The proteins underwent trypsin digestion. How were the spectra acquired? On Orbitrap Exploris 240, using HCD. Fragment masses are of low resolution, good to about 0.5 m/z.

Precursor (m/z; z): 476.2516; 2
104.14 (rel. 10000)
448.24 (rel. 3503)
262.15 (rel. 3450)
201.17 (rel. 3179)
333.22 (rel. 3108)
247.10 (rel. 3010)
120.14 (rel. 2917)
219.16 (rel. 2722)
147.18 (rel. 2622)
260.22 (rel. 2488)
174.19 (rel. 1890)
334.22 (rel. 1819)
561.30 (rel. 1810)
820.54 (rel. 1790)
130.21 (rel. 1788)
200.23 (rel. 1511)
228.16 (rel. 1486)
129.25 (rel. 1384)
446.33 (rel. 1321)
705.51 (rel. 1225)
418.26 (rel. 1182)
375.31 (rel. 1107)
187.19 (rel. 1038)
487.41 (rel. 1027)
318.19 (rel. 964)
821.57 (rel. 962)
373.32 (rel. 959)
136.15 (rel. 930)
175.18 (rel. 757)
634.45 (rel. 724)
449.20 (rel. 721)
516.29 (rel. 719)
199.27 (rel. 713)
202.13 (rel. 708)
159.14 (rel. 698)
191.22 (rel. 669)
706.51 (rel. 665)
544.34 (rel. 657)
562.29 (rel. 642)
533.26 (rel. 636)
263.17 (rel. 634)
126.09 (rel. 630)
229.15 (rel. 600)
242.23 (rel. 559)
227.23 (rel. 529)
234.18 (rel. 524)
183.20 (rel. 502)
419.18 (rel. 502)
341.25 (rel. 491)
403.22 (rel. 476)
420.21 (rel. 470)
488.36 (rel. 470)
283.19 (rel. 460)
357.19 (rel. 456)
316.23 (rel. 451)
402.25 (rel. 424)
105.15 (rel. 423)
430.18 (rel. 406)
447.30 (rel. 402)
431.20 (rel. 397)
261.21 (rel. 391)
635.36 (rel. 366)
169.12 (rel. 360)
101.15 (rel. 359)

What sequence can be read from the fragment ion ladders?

The precursor at m/z 476.2516 with charge 2+ has a neutral mass of 950.489 Da.

y-ion ladder, read starting at the C-terminus, from H2O plus a proton (19.018):
y1 147.18: +128.16 = K/Q
y2 260.22: +113.04 = L/I
y3 373.32: +113.10 = L/I
y4 487.41: +114.09 = N
y5 634.45: +147.04 = F
y6 705.51: +71.06 = A
y7 820.54: +115.03 = D
Subtract the last y ion from the whole peptide (MH+): 130.96 = M

For the b series, read from the N-terminus and start from a proton (1.007):
b2 247.10: +246.09 = a gap (could be D + M, or F + V, or M(+15.99) + V, in either order)
b3 318.19: +71.09 = A

The peptide comes out as MDAFNIIK, calculated mass 950.490 Da. These steps cannot tell L from I or K from Q.

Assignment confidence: almost certain
Annotation:
120.14: imm F
129.25: y1-H2O+
130.21: y1-NH3+
147.18: y1+
219.16: a2+
242.23: y2-H2O+
247.10: b2+
260.22: y2+
318.19: b3+
373.32: y3+
487.41: y4+
561.30: b5-H2O+
634.45: y5+
635.36: y5+ isotope
705.51: y6+
706.51: y6+ isotope
820.54: y7+
821.57: y7+ isotope